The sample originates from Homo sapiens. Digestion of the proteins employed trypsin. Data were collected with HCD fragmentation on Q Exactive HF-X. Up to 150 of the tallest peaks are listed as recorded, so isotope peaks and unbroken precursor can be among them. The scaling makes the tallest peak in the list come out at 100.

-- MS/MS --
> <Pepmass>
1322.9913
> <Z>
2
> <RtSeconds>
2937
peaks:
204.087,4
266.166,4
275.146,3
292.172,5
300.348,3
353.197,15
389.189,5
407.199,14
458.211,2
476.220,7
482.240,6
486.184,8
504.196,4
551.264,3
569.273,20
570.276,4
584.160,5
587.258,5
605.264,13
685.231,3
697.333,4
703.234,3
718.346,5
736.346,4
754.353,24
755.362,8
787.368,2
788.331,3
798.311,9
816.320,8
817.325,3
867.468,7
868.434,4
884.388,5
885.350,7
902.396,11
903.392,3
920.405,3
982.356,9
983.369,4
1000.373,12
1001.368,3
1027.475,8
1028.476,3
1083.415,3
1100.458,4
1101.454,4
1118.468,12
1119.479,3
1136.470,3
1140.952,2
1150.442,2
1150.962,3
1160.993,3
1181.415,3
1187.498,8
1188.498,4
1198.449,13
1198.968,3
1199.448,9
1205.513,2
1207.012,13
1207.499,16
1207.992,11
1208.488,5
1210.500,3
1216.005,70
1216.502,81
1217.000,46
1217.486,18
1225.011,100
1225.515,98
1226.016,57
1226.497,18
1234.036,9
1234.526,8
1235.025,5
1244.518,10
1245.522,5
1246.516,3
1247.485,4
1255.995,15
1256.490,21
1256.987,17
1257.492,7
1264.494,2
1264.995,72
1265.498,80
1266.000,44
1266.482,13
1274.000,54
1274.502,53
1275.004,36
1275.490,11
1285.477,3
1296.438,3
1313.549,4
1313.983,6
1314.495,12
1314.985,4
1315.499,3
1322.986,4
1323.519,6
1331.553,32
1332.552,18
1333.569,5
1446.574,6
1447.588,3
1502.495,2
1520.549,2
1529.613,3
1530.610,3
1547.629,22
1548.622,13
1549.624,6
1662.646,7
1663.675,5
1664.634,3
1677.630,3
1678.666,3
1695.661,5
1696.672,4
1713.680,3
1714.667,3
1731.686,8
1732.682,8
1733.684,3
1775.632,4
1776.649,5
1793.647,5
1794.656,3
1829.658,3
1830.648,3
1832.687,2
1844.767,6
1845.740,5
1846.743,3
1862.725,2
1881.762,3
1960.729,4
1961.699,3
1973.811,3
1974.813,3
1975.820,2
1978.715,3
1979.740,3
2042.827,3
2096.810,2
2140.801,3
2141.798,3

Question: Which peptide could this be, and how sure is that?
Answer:
- ER[Label:13C(6)]DS[Phospho]ELS[Phospho]DTDSGC[Carbamidomethyl]C[Carbamidomethyl]LGQSESDK[Label:2H(4)] | confident, 98%

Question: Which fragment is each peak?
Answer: 266.166 is y2; 275.146 is b2-NH3; 292.172 is b2; 353.197 is y3; 389.189 is b3-H2O; 407.199 is b3; 476.220 is b4-H3PO4; 482.240 is y4; 551.264 is y5-H2O; 569.273 is y5; 570.276 is y5 isotope; 605.264 is b5-H3PO4; 685.231 is b5-H2O; 697.333 is y6; 703.234 is b5; 718.346 is b6-H3PO4; 736.346 is y7-H2O; 754.353 is y7; 755.362 is y7 isotope; 788.331 is a6; 798.311 is b6-H2O; 816.320 is b6; 817.325 is b6 isotope; 885.350 is b7-H3PO4; 1000.373 is b8-H3PO4; 1001.368 is b8-H3PO4 isotope; 1027.475 is y9; 1028.476 is y9 isotope; 1181.415 is b20-H2O++; 1187.498 is y10; 1188.498 is y10 isotope; 1226.497 is y11-H2O; 1244.518 is y11; 1245.522 is y11 isotope; 1246.516 is y11 2nd isotope; 1274.000 is p-H3PO4++; 1274.502 is p-H3PO4++ isotope; 1275.004 is p-H3PO4++ 2nd isotope; 1313.549 is y12-H2O; 1313.983 is p-H2O++; 1314.495 is p-H2O++ isotope; 1322.986 is p++; 1331.553 is y12; 1332.552 is y12 isotope; 1446.574 is y13; 1447.588 is y13 isotope; 1520.549 is b13-H3PO4; 1529.613 is y14-H2O; 1530.610 is y14-H2O isotope; 1547.629 is y14; 1548.622 is y14 isotope; 1549.624 is y14 2nd isotope; 1662.646 is y15; 1731.686 is y16-H3PO4; 1732.682 is y16-H3PO4 isotope; 1733.684 is y16-H3PO4 2nd isotope; 1793.647 is b15-H3PO4; 1794.656 is b15-H3PO4 isotope; 1829.658 is y16; 1830.648 is y16 isotope; 1844.767 is y17-H3PO4; 1973.811 is y18-H3PO4; 1974.813 is y18-H3PO4 isotope; 1975.820 is y18-H3PO4 2nd isotope; 1978.715 is b17-H3PO4; 2140.801 is y19-H3PO4; 2141.798 is y19-H3PO4 isotope

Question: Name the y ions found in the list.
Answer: y2, y3, y4, y5, y6, y7, y9, y10, y11, y12, y13, y14, y15 and y16.

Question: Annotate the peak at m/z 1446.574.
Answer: Peak at m/z 1446.574, assigned y13: the last 13 residues (DSGCCLGQSESDK), charge 1+.

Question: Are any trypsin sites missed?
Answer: Zero.